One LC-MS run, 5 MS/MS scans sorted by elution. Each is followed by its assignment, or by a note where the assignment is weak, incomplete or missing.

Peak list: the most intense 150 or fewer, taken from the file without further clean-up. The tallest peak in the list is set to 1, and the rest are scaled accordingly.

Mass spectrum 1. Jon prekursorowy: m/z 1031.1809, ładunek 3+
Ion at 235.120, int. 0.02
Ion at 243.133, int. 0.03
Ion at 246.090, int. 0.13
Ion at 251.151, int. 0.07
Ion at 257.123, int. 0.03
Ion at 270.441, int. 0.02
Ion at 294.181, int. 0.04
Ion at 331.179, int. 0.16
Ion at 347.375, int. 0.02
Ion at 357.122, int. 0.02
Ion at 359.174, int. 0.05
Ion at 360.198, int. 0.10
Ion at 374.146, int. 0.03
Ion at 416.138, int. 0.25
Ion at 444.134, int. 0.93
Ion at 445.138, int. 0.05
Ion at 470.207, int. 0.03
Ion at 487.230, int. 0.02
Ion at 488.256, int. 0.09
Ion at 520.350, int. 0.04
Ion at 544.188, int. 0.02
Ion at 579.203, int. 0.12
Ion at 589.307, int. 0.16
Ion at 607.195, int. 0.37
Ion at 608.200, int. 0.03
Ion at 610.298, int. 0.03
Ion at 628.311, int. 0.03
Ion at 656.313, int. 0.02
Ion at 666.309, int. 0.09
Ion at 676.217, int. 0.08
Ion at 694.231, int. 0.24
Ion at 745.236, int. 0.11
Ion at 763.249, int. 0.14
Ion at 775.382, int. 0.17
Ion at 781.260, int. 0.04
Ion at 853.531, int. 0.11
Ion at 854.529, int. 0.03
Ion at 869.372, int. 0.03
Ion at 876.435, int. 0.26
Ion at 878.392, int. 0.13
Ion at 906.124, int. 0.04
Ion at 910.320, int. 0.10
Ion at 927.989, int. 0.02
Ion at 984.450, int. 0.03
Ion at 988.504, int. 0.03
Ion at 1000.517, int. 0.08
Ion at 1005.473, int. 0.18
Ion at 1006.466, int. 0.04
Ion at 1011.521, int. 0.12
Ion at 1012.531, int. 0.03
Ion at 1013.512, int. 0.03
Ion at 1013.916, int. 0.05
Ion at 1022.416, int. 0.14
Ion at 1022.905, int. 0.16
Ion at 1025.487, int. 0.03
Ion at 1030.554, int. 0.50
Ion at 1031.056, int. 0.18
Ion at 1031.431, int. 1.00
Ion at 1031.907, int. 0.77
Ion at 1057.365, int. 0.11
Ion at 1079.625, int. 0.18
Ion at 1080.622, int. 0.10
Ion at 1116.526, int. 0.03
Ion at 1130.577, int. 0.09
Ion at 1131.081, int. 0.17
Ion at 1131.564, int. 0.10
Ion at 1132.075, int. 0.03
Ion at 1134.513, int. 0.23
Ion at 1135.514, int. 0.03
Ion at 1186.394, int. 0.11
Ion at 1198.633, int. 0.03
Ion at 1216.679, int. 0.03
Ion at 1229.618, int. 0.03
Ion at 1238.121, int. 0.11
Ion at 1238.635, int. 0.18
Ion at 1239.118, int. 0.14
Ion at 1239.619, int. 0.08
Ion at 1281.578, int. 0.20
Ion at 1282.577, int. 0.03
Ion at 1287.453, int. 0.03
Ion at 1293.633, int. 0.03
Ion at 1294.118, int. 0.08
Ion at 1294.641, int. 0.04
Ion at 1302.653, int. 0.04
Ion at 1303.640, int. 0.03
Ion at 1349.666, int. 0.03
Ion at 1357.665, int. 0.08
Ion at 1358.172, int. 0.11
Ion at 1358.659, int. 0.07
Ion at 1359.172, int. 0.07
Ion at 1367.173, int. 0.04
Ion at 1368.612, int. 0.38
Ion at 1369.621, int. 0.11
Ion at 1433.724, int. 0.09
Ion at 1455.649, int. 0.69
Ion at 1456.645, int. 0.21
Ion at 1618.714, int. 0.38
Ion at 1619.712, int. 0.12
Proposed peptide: GMGIQQSQGWQQYMIHHPEPHVLLFK as its M+2 isotope
Certainty: very likely, 85%
Also possible: none found
From protein: Cyclin-dependent kinases regulatory subunit (NEMVEDRAFT_v1g240356, A7RSA5); Protein's organism: Nematostella vectensis
Identified fragments: 294.18 y2, 520.35 y4, 853.53 y7, 1079.63 y9, 1216.68 y10, 1130.58 y18++, 1238.12 y20++, 246.09 b3, 359.17 b4, 487.23 b5, 1000.52 y16-NH3++, 1229.62 y20-NH3++, 1293.63 y21-NH3++, 1357.67 y22-NH3++, 470.21 b5-NH3, 331.18 a4, 854.53 y7 13C, 1080.62 y9 13C, 1131.08 y18++ 13C, 1358.17 y22-NH3++ 13C

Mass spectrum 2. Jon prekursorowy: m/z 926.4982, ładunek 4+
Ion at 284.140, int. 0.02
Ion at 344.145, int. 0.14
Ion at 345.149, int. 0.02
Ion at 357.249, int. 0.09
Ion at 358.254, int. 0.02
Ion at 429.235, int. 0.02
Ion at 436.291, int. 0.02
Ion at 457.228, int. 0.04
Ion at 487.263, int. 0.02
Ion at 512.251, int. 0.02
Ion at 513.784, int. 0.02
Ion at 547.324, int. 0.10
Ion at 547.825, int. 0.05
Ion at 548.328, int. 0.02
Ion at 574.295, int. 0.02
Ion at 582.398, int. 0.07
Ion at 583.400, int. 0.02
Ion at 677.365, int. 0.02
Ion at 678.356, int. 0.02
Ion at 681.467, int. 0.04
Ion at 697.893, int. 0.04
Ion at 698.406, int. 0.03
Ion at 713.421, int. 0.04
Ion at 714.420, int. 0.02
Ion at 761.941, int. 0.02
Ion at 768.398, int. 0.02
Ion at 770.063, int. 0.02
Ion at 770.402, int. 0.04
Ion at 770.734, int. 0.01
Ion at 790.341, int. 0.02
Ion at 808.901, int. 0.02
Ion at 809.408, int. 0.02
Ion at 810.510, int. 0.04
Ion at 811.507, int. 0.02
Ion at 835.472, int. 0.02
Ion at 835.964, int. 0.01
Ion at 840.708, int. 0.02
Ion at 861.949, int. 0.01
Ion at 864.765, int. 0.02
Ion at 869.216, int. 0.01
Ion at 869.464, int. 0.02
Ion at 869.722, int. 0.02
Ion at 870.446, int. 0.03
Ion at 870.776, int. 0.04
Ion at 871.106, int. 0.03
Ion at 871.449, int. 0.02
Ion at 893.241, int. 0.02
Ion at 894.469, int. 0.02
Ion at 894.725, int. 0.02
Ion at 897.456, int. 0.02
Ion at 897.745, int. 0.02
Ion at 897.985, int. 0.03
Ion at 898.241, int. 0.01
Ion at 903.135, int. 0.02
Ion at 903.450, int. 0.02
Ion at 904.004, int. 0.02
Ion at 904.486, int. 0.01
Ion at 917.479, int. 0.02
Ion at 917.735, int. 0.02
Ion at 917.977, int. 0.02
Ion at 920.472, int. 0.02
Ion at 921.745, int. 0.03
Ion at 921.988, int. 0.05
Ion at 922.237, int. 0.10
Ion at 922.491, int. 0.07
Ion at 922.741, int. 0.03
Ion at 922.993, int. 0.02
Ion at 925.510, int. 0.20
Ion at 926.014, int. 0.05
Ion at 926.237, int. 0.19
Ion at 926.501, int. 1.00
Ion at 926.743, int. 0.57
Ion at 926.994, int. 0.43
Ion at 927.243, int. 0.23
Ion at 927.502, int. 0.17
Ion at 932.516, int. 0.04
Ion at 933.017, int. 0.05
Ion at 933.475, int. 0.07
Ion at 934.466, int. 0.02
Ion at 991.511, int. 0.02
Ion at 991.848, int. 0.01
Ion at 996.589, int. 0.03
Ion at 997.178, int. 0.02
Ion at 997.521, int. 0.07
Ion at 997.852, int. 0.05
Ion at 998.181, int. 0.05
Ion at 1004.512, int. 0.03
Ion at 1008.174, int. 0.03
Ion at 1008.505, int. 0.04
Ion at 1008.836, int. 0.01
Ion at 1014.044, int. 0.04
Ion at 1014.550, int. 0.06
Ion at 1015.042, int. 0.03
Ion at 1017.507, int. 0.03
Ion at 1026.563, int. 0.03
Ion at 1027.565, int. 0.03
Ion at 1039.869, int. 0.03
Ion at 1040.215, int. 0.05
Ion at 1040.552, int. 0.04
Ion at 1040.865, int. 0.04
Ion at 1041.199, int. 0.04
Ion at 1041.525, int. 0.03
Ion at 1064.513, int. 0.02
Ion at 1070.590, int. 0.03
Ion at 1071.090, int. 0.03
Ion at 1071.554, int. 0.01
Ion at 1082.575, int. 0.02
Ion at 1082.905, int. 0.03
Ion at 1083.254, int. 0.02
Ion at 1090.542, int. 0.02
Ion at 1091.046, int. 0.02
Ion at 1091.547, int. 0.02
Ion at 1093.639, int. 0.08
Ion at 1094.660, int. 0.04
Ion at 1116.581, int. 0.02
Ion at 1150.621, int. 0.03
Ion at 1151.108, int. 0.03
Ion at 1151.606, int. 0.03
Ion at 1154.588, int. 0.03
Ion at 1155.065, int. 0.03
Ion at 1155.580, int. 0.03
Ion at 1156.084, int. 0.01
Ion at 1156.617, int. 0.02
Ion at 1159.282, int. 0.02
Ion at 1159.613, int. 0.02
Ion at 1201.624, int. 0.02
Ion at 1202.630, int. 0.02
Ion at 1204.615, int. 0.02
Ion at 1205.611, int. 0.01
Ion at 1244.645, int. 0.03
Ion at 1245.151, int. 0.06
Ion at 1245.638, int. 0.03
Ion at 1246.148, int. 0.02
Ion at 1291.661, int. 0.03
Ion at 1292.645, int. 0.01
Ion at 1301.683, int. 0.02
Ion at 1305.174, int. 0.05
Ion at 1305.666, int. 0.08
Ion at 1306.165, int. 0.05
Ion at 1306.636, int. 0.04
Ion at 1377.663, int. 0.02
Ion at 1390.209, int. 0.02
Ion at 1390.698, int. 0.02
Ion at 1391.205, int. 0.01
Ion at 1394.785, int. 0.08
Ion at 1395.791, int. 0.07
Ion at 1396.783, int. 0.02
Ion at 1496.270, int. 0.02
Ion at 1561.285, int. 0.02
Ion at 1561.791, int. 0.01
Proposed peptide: DLDLKKPIYQSTC(+57.02)LYGHFKPGFPWEVPKPLK as its M+1 isotope
Certainty: near certain, 99%
Also possible: none found
From protein: S-adenosylmethionine synthase (NEMVEDRAFT_v1g233095, A7SEP6); Protein's organism: Nematostella vectensis
Identified fragments: 357.25 y3, 582.40 y5, 681.47 y6, 810.51 y7, 996.59 y8, 1093.64 y9, 547.32 y9++, 1394.79 y12, 697.89 y12++, 761.94 y13++, 835.47 y14++, 904.00 y15++, 932.52 y16++, 1014.04 y17++, 1070.59 y18++, 1150.62 y19++, 1244.65 y21++, 1390.21 y23++, 997.18 y25+++, 1039.87 y26+++, 1082.58 y27+++, 869.22 y29++++, 344.15 b3, 457.23 b4, 713.42 b6, 1090.54 b18++, 1154.59 b19++, 770.06 b19+++, 1305.17 b22++, 870.45 b22+++, 1040.87 b26+++, 429.24 a4, 921.75 parent-H2O++++, 921.99 parent-NH3++++, 926.24 parent++++, 284.14 internal PW, 436.29 internal PKPL, 512.25 internal PWEV, 345.15 b3 13C, 358.25 y3 13C, 547.83 y9++ 13C, 548.33 y9++ 13C2, 583.40 y5 13C, 714.42 b6 13C, 770.40 b19+++ 13C, 770.73 b19+++ 13C2, 811.51 y7 13C, 869.46 y29++++ 13C, 869.72 y29++++ 13C2, 870.78 b22+++ 13C, 871.11 b22+++ 13C2, 922.24 parent-NH3++++ 13C, 922.49 parent-NH3++++ 13C2, 922.74 parent-NH3++++ 13C3, 933.02 y16++ 13C, 997.52 y25+++ 13C, 997.85 y25+++ 13C2, 998.18 y25+++ 13C3, 1014.55 y17++ 13C, 1041.20 b26+++ 13C, 1041.53 b26+++ 13C2, 1071.09 y18++ 13C, 1082.91 y27+++ 13C, 1091.05 b18++ 13C, 1091.55 b18++ 13C2, 1245.15 y21++ 13C, 1305.67 b22++ 13C, 1306.17 b22++ 13C2, 1395.79 y12 13C, 1396.78 y12 13C2

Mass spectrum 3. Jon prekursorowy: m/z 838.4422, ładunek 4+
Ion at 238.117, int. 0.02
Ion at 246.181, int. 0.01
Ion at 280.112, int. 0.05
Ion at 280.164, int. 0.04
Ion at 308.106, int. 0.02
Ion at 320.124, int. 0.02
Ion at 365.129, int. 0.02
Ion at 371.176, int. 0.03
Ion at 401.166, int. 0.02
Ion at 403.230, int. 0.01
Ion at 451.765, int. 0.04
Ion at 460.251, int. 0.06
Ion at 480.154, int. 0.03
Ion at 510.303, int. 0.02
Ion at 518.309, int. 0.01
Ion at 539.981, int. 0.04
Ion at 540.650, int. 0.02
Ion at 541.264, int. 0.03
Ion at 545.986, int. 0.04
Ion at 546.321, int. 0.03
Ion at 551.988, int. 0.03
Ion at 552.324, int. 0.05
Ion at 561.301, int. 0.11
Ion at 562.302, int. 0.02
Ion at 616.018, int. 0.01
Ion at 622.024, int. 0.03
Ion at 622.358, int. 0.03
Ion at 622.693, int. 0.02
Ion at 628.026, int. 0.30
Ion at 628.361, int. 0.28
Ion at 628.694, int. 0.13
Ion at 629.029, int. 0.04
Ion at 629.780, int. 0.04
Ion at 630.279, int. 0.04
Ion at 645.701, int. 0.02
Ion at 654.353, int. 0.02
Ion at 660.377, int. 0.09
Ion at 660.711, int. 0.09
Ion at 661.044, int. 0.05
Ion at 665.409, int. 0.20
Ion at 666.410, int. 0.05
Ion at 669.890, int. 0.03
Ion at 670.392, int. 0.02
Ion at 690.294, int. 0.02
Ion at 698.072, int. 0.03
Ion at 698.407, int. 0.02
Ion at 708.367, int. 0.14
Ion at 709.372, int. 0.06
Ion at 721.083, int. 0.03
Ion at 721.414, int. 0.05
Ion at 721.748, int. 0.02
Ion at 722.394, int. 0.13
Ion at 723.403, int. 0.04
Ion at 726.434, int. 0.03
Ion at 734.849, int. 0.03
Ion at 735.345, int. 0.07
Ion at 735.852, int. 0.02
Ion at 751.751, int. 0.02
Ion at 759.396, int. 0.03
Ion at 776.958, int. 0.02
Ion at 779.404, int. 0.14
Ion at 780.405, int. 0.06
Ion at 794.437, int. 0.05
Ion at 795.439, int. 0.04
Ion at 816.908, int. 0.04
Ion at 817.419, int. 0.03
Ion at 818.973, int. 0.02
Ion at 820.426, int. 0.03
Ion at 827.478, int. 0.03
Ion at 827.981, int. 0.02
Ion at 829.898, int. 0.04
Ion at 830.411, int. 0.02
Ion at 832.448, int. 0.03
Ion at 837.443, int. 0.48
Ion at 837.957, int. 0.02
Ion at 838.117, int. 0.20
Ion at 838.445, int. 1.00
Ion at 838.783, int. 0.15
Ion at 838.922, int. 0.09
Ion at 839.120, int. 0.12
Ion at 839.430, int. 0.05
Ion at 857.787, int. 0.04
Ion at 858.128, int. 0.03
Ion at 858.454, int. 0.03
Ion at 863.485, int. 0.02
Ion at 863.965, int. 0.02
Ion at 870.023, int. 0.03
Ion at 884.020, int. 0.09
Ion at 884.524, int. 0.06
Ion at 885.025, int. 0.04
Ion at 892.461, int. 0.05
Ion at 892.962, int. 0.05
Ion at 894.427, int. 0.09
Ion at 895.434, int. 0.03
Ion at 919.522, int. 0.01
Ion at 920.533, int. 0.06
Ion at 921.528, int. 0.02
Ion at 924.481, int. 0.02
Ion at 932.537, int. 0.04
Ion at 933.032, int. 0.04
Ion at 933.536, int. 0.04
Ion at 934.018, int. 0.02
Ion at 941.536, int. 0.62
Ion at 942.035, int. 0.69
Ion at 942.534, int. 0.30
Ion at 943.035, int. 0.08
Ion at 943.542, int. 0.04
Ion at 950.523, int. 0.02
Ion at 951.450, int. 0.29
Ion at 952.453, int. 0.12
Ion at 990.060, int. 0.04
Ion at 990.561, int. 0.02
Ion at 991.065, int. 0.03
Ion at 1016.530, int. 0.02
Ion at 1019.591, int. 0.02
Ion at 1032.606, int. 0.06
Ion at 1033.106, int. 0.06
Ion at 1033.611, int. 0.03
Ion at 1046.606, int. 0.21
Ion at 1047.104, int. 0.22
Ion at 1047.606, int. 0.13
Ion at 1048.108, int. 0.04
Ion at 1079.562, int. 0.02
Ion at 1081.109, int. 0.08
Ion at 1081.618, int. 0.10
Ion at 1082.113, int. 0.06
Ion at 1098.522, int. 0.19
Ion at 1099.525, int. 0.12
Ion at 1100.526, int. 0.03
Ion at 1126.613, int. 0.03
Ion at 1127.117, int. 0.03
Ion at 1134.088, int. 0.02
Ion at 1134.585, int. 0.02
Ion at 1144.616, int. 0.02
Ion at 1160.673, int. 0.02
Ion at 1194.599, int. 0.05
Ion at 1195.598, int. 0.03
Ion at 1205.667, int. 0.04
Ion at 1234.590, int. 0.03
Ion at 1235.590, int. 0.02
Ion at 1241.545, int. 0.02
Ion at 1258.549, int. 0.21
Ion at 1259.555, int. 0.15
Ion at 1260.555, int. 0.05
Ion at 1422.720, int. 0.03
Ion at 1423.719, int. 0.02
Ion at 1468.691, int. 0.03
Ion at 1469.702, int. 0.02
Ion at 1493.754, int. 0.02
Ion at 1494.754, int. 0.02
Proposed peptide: RHISLDIPRLHLTTIDPIC(+57.02)FGDAFTGVER as its M+1 isotope
Certainty: near certain, 99%
Also possible: none found
From protein: Vitellogenin (NEMVEDRAFT_v1g205229, A7S177); Protein's organism: Nematostella vectensis
Identified fragments: 403.23 y3, 460.25 y4, 561.30 y5, 708.37 y6, 779.40 y7, 894.43 y8, 951.45 y9, 1098.52 y10, 1258.55 y11, 629.78 y11++, 1468.69 y13, 734.85 y13++, 722.39 b6, 932.54 b8, 669.89 b11++, 726.43 b12++, 776.96 b13++, 518.31 b13+++, 827.48 b14++, 551.99 b14+++, 884.02 b15++, 941.54 b16++, 628.03 b16+++, 990.06 b17++, 660.38 b17+++, 1046.61 b18++, 698.07 b18+++, 1126.61 b19++, 857.79 b22+++, 818.97 b14-NH3++, 280.11 internal C(+57.02)F-CO, 308.11 internal C(+57.02)F, 320.12 internal FGD, 365.13 internal C(+57.02)FG, 371.18 internal PIC(+57.02), 480.15 internal C(+57.02)FGD, 690.29 internal PIC(+57.02)FGD, 552.32 b14+++ 13C, 562.30 y5 13C, 628.36 b16+++ 13C, 628.69 b16+++ 13C2, 629.03 b16+++ 13C3, 630.28 y11++ 13C, 660.71 b17+++ 13C, 661.04 b17+++ 13C2, 670.39 b11++ 13C, 698.41 b18+++ 13C, 709.37 y6 13C, 723.40 b6 13C, 735.35 y13++ 13C, 735.85 y13++ 13C2, 780.41 y7 13C, 827.98 b14++ 13C, 858.13 b22+++ 13C, 884.52 b15++ 13C, 885.03 b15++ 13C2, 895.43 y8 13C, 933.54 b8 13C, 942.04 b16++ 13C, 942.53 b16++ 13C2, 943.04 b16++ 13C3, 952.45 y9 13C, 990.56 b17++ 13C, 991.07 b17++ 13C2, 1047.10 b18++ 13C, 1047.61 b18++ 13C2, 1048.11 b18++ 13C3, 1099.53 y10 13C, 1100.53 y10 13C2, 1127.12 b19++ 13C, 1259.56 y11 13C, 1260.56 y11 13C2, 1469.70 y13 13C

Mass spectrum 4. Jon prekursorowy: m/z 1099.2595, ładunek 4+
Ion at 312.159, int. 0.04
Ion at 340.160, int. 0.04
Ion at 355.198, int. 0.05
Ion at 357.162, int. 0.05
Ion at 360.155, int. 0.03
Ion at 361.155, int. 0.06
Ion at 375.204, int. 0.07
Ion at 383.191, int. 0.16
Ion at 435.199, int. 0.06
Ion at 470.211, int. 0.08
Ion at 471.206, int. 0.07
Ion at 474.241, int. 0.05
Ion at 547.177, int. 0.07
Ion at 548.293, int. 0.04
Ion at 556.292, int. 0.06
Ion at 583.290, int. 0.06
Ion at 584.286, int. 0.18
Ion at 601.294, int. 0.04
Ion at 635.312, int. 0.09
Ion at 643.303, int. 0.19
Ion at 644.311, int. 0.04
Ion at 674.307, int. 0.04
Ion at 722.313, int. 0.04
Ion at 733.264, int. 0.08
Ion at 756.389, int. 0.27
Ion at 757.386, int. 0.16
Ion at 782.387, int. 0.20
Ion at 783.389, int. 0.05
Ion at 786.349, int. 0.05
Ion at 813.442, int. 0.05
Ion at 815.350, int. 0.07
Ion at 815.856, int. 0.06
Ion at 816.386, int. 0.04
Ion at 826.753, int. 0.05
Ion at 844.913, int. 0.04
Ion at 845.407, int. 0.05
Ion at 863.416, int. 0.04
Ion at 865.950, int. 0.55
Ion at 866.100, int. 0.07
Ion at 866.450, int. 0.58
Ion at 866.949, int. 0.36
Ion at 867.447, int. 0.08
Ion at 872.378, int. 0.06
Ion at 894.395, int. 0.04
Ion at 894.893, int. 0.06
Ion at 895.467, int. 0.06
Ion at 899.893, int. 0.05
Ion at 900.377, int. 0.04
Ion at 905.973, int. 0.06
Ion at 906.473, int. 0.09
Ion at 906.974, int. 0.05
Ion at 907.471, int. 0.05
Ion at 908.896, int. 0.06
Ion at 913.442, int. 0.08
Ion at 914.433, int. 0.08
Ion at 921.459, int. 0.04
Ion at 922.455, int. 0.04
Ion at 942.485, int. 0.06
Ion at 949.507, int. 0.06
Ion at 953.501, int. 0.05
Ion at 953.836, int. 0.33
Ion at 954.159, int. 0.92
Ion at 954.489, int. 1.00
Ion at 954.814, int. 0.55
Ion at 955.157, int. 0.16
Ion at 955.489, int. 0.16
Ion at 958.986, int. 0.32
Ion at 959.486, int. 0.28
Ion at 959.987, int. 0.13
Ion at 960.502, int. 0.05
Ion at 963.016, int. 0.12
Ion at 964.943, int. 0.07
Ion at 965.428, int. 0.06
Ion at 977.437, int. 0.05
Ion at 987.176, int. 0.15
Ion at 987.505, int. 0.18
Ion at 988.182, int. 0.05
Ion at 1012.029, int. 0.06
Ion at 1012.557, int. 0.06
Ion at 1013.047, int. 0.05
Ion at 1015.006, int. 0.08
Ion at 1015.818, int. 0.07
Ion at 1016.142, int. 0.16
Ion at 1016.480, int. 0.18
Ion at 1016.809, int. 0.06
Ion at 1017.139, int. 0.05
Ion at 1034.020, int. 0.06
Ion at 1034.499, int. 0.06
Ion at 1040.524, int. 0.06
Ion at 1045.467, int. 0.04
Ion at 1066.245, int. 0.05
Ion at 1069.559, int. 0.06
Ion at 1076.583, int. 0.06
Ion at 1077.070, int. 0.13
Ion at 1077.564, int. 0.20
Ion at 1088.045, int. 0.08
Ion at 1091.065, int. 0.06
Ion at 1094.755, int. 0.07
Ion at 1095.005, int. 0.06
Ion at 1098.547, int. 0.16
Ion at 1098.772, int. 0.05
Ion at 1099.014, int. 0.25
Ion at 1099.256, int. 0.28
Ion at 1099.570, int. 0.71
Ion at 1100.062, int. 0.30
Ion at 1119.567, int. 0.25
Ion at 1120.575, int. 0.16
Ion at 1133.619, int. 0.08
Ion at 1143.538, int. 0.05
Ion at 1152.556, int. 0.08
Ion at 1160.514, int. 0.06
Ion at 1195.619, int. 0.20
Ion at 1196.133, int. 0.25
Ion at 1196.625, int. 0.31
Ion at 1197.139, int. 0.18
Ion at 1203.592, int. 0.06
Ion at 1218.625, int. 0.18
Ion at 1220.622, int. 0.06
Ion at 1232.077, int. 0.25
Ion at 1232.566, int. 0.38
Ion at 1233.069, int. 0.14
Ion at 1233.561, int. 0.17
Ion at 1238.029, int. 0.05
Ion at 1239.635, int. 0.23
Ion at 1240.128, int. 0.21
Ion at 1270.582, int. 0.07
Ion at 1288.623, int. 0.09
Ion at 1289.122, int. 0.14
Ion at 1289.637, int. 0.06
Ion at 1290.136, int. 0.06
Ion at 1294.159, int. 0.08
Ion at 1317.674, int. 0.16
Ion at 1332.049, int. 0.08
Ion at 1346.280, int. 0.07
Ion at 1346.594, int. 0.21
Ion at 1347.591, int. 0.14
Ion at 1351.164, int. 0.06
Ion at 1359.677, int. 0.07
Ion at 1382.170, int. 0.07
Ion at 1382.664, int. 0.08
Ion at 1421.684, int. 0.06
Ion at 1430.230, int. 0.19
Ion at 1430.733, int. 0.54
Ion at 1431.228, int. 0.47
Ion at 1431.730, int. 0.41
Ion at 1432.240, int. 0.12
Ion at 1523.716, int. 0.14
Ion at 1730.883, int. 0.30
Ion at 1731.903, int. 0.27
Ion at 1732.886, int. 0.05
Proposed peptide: MPQNLSDMKDWPGEWIC(+57.02)EEQWPSTNIVSHLFSLC(+57.02)QK as its M+3 isotope
Certainty: near certain, 98%
Also possible: none found
From protein: Xaa-Pro dipeptidyl-peptidase C-terminal domain-containing protein (NEMVEDRAFT_v1g136834, A7SXL0); Protein's organism: Nematostella vectensis
Identified fragments: 435.20 y3, 548.29 y4, 635.31 y5, 782.39 y6, 895.47 y7, 1119.57 y9, 1218.63 y10, 1730.88 y15, 865.95 y15++, 958.99 y16++, 1232.08 y20++, 1288.62 y21++, 921.46 y22+++, 1015.82 y25+++, 357.16 b3, 471.21 b4, 584.29 b5, 786.35 b7, 1045.47 b9, 1160.51 b10, 1346.59 b11, 722.31 b12++, 815.35 b14++, 964.94 b16++, 1238.03 b20++, 383.19 y6-NH3++, 1143.54 y19-NH3++, 900.38 b8-NH3, 899.89 b15-NH3++, 556.29 a5, 340.16 internal PQN, 361.16 internal SLC(+57.02), 583.29 internal PGEWI, 783.39 y6 13C, 815.86 b14++ 13C, 866.45 y15++ 13C, 866.95 y15++ 13C2, 867.45 y15++ 13C3, 959.49 y16++ 13C, 959.99 y16++ 13C2, 1120.58 y9 13C, 1289.12 y21++ 13C, 1347.59 b11 13C

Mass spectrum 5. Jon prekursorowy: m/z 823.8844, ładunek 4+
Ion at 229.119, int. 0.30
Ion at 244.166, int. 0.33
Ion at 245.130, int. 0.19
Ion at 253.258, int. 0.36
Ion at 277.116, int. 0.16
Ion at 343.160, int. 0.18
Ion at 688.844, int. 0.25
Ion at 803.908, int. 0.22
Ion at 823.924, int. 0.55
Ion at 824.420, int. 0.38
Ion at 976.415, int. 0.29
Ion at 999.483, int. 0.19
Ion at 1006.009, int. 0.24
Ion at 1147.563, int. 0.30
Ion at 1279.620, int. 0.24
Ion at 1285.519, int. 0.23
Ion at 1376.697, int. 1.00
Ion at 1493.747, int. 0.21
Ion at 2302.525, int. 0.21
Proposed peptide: DINPDVEFEAYNYDITLMENFNHFLAR as its M+2 isotope
Certainty: toss-up, 60%
Also possible: none found
Identified fragments: 1147.56 y9, 999.48 y16++, 229.12 b2, 343.16 b3

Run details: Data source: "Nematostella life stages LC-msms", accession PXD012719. Organism: Nematostella vectensis. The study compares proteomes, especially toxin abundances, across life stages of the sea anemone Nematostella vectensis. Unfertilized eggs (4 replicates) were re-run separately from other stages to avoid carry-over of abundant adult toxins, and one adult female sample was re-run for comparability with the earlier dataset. The protease here was trypsin. Recorded with HCD fragmentation (instrument: Q Exactive).